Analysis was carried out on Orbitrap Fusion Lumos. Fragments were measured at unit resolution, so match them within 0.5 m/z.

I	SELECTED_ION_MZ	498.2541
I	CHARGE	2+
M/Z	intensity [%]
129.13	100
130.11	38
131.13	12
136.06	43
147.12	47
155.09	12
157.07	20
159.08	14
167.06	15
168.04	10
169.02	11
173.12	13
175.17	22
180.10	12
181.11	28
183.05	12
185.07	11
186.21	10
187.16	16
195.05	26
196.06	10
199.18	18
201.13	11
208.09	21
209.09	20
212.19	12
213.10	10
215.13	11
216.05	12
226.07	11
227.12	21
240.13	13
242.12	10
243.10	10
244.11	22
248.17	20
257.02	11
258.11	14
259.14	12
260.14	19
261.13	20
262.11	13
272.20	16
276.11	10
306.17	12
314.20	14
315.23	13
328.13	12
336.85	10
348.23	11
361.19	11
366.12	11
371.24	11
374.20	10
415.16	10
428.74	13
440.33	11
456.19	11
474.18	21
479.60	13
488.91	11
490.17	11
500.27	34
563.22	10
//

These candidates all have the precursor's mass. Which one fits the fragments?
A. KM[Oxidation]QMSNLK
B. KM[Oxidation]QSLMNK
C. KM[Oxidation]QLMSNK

KM[Oxidation]QLMSNK, choice C. Per candidate, the matched b and y ions number 4 for A, 3 for B and 7 for C.

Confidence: 90%
Close rivals: KMQLM[Oxidation]SNK (10%)
Peak identities, assuming the first: [(129.13, "y1-H2O"), (147.12, "y1"), (500.27, "b4-NH3"), (261.13, "y2"), (248.17, "a2"), (258.11, "b2-H2O"), (348.23, "y3"), (276.11, "b2")]